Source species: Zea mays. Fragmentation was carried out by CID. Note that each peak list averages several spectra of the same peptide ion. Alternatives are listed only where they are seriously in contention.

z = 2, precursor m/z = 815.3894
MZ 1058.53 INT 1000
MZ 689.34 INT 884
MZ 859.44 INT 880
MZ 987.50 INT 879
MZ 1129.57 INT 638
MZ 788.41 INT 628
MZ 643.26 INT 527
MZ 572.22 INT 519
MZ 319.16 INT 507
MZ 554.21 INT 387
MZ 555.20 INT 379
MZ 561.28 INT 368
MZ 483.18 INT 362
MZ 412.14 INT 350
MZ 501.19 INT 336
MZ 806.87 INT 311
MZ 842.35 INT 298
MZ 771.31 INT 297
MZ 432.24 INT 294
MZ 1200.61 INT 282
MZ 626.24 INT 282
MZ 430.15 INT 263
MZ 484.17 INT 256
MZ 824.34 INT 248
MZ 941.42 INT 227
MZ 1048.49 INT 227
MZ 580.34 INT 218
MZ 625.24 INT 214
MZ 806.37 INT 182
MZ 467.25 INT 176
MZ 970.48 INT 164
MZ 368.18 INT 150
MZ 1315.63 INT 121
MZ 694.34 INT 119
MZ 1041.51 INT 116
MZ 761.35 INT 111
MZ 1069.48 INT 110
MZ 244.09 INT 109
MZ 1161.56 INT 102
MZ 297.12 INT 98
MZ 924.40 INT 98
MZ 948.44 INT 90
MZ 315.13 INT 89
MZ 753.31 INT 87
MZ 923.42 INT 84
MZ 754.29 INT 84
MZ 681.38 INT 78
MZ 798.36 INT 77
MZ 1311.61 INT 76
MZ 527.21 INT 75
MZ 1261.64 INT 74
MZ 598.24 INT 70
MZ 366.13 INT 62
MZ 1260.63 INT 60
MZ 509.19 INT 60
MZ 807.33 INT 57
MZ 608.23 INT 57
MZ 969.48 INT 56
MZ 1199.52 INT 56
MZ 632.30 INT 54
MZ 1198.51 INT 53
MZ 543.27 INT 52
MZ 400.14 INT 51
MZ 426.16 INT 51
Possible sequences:
* ENADAAAQAVQELN[Deamidated]GK - 99%
Modifications: deamidation on N14
Explained intensity: 86%
Cleavages seen: 12 of 15
Order not shown by the fragments: E1-N2, N14-K16
Assignments:
244.09: b2
297.12: b3-18
315.13: b3
319.16: y3
412.14: b4-18
430.15: b4
432.24: y4
483.18: b5-18
484.17: b5-17
501.19: b5
543.27: y5-18
554.21: b6-18
555.20: b6-17
561.28: y5
572.22: b6
625.24: b7-18
626.24: b7-17
643.26: b7
689.34: y6
753.31: b8-18
754.29: b8-17
771.31: b8
788.41: y7
806.37: precursor-18(2+)
806.87: precursor-17(2+)
824.34: b9-18
842.35: b9
859.44: y8
923.42: b10-18
941.42: b10
969.48: y9-18
970.48: y9-17
987.50: y9
1041.51: y10-17
1058.53: y10
1069.48: b11
1129.57: y11
1198.51: b12
1199.52: b12 13C
1200.61: y12
1311.61: b13
1315.63: y13